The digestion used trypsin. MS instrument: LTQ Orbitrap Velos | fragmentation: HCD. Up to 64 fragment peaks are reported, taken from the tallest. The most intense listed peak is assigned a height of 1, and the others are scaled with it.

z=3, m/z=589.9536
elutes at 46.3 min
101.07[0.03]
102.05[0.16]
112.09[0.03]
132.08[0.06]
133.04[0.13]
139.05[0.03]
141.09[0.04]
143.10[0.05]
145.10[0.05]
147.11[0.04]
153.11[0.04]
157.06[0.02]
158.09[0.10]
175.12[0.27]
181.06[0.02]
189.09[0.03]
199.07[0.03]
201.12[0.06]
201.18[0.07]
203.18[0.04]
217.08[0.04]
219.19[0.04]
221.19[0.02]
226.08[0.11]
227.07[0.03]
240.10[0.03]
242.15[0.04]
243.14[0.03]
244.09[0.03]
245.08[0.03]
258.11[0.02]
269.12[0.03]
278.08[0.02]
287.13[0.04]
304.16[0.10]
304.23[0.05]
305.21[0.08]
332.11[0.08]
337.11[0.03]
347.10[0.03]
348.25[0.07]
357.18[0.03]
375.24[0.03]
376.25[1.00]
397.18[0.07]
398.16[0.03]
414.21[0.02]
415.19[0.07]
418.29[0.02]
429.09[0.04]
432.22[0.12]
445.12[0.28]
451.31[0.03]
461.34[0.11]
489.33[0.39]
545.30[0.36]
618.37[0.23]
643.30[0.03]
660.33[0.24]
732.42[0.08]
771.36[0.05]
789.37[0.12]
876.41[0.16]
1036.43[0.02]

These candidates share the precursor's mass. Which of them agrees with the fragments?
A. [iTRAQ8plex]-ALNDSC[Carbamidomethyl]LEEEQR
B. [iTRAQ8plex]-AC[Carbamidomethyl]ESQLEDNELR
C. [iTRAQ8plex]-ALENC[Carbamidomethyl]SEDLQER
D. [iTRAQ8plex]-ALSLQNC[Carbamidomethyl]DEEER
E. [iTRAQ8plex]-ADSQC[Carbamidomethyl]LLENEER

C. Tally of matched b and y ions: 4 for A, 2 for B, 12 for C, 4 for D and 4 for E.

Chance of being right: 99%
Peak annotations: y1 175.12; y2 304.16; y3 432.22; y4 545.30; y5 660.33; y6 789.37; y7 876.41; y8 1036.43; b1 376.25; b2 489.33; b3 618.37; b4 732.42; y1-NH3 158.09; y2-NH3 287.13; y3-H2O 414.21; y3-NH3 415.19; y5-NH3 643.30; y6-H2O 771.36; a1 348.25; a2 461.34; int. SE-CO 189.09; int. SE-H2O 199.07; int. SE 217.08; int. EN-H2O 226.08; int. ED-H2O 227.07; int. QE-H2O 240.10; int. LQ 242.15; int. LE 243.14; int. EN 244.09; int. ED 245.08; int. QE 258.11; int. SED 332.11; int. LEN 357.18; imm(Q) 101.07; imm(E) 102.05; imm(R-NH3) 112.09; imm(C(cam)) 133.04; cleaved tag 305.21